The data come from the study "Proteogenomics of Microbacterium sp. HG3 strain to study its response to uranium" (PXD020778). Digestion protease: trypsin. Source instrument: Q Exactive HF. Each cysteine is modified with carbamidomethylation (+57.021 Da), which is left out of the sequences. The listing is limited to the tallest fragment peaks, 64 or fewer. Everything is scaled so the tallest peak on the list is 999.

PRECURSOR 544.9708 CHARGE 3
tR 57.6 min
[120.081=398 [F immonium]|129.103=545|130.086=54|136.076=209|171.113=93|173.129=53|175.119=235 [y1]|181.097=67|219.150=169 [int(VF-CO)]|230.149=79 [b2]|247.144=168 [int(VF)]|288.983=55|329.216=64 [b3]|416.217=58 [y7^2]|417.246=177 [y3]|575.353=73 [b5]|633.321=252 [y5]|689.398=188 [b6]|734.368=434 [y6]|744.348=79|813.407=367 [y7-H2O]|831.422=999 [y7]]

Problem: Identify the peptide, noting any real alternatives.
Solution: TKVFVNLPTTDLER
P(correct): 99%

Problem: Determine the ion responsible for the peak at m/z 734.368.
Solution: The ion at m/z 734.368 is y6, corresponding to the last 6 residues (TTDLER), charge 1+.

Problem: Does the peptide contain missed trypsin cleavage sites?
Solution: Total missed: 1 (after K2).

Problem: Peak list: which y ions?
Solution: y1, y3, y5, y6 and y7.

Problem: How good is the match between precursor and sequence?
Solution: Calculation gives m/z 544.9700, hence an error of +1.4 ppm.